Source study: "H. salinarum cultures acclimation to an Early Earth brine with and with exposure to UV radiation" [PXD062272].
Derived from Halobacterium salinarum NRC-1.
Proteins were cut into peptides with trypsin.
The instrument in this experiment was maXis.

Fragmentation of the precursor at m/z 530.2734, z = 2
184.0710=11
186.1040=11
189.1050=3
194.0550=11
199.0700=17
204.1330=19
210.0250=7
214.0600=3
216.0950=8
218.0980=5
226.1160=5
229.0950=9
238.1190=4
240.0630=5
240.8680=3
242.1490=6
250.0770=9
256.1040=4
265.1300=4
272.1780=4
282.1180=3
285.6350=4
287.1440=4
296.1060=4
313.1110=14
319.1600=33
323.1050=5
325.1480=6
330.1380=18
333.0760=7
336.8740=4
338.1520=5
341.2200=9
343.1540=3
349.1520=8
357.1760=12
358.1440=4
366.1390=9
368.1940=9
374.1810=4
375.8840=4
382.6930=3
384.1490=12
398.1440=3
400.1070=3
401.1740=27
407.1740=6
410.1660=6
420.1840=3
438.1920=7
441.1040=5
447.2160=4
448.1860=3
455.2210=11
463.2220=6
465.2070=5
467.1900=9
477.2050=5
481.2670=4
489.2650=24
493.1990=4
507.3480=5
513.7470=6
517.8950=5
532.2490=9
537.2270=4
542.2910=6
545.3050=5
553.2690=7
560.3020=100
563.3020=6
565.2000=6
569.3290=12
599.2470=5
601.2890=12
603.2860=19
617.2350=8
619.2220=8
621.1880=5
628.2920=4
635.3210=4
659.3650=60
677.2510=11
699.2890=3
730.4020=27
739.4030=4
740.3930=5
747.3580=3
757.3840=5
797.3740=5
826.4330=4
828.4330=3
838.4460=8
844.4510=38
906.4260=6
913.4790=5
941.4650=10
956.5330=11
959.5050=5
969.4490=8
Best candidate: TNNAVAGIDGK (0.99)
Modifications: none
Elemental formula: C43H74N14O17
Theoretical neutral mass: 1058.5356 Da
Mass error: -3.2 ppm
Explained intensity: 48%
Bond coverage: 8 of 10
Measured neutral mass: 1058.532 Da
Residues the ladder does not order: T1-N2, G10-K11
Peak assignments:
- y2, 204.1330
- y3, 319.1600
- y5, 489.2650
- y6, 560.3020
- y7, 659.3650
- y8, 730.4020
- y9, 844.4510
- b2, 216.0950
- b3, 330.1380
- b4, 401.1740
- b7, 628.2920
- y6-H2O, 542.2910
- y9-H2O, 826.4330
- y10-NH3, 941.4650
- b2-NH3, 199.0700
- b3-NH3, 313.1110
- b4-NH3, 384.1490
- b6-H2O, 553.2690
- internal AVA, 242.1490
- internal AGID, 357.1760